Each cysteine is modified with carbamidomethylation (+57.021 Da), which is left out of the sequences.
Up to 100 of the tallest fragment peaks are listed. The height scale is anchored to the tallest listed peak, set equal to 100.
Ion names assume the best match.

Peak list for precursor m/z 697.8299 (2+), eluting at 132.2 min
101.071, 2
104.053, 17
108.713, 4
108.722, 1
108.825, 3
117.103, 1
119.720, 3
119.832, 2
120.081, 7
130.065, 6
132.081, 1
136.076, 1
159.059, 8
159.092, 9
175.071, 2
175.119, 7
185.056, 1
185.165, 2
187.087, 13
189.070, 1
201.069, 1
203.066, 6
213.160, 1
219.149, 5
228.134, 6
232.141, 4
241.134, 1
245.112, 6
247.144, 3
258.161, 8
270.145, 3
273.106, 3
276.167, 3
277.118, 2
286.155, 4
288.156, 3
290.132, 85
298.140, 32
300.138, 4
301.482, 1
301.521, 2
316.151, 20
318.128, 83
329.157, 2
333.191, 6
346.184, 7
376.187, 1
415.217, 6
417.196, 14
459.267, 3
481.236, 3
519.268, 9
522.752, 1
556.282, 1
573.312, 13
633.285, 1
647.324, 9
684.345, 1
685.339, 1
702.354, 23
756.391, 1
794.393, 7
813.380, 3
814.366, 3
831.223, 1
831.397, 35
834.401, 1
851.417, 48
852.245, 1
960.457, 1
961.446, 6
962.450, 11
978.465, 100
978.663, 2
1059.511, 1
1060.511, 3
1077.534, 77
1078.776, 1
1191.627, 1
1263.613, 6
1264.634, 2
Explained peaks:
- y1 +R, 175.12
- y2 +G, 232.14
- y3 +N, 346.18
- y4 +I, 459.27
- y5 +N, 573.31
- y6 +E, 702.35
- y7 +E, 831.40
- y8 +F, 978.47
- y9 +V, 1077.53
- y10 +W, 1263.61
- b2 +MW, 318.13
- b3 +V, 417.20
- y3-NH3, 329.16
- y5-NH3, 556.28
- y6-H2O, 684.35
- y7-H2O, 813.38
- y7-NH3, 814.37
- y8-H2O, 960.46
- y8-NH3, 961.45
- y9-NH3, 1060.51
- a2, 290.13
- internal VF-CO, 219.15
- internal NI, 228.13
- internal VF, 247.14
- internal WV-CO, 258.16
- internal FE, 277.12
- internal WV, 286.16
- internal VFE, 376.19
- immonium M, 104.05
- immonium F, 120.08
- immonium W, 159.09
Best candidate: MWVFEENINGR, 99%
Mods: none
Formula: C62H91N17O18S
Backbone bonds with an ion: 10 of 10
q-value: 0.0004
Organism: Gallus gallus
Likely interfering peptide: DSIVQGFQWGTR (2+, m/z 697.35): b2 203.07, y2 276.17, b3 316.15, y3 333.19, b4 415.22, y4 519.27, y5 647.32, y6 794.39, y7 851.42, y10 1191.63

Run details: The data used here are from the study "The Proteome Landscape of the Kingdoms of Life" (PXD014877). Conditions of this sample: organism: Gallus gallus; fraction: high-pH fraction 7. Digestion protease: trypsin. Fragmentation: HCD; instrument: Q Exactive.